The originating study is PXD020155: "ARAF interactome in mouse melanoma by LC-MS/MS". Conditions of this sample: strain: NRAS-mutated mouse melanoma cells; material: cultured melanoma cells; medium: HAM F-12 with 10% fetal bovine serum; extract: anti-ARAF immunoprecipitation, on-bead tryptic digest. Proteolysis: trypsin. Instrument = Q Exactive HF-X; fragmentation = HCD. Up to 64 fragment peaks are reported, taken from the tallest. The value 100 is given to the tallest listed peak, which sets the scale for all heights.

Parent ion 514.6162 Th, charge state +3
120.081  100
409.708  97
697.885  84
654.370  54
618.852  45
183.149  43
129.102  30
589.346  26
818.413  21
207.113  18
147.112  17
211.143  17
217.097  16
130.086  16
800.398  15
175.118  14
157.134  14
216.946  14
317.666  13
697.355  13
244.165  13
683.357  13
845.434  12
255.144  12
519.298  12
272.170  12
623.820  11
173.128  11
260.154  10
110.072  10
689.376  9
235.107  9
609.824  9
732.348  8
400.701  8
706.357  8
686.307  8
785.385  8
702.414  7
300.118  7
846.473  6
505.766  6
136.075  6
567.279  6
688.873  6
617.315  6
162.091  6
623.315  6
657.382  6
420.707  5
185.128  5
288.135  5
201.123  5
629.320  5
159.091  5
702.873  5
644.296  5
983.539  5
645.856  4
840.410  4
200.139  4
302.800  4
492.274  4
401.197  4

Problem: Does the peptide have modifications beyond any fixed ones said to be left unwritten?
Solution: None.

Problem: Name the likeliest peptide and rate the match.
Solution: FSAPRHGSLGFLPR
Certainty: 99%

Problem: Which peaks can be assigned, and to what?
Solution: 110.072 is imm(H), 120.081 is imm(F), 173.128 is internal SL-CO, 175.118 is y1, 183.149 is internal LP-CO, 201.123 is internal SL, 207.113 is a2, 211.143 is internal LP, 217.097 is b2-H2O, 235.107 is b2, 255.144 is y2-NH3, 272.170 is y2, 288.135 is b3-H2O, 420.707 is b8(2+), 492.274 is y9(2+), 505.766 is b10(2+), 589.346 is y5, 618.852 is y11(2+), 645.856 is y12-NH3(2+), 654.370 is y12(2+), 688.873 is y13-H2O(2+), 689.376 is y13-NH3(2+), 697.885 is y13(2+), 840.410 is b8, 846.473 is y8, 983.539 is y9

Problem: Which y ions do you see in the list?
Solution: y1, y2, y5, y8, y9, y11, y12 and y13.